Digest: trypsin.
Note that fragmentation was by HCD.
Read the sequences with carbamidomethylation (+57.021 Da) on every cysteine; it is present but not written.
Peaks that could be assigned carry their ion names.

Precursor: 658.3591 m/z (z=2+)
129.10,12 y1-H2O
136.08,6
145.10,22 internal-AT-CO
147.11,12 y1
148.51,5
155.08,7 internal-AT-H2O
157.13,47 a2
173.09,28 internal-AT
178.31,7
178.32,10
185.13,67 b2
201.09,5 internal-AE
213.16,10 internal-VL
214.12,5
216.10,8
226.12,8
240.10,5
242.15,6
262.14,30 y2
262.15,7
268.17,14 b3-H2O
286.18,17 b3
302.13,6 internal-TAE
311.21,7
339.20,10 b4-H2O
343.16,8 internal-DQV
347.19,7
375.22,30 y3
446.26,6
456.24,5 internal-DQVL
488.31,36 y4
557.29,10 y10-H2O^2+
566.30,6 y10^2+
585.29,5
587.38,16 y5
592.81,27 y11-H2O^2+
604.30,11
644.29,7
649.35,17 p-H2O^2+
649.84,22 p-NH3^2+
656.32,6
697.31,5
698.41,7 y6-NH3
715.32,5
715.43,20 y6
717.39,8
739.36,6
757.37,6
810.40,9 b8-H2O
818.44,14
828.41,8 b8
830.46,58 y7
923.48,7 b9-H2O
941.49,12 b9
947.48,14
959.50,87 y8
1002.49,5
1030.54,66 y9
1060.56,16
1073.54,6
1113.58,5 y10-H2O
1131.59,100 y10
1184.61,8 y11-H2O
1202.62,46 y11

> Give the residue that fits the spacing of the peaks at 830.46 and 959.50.
The separation is 129.04, consistent with glutamate (E) at residue mass 129.04.

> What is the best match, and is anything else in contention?
1. IATAEDQVLLDK (confidence 0.99)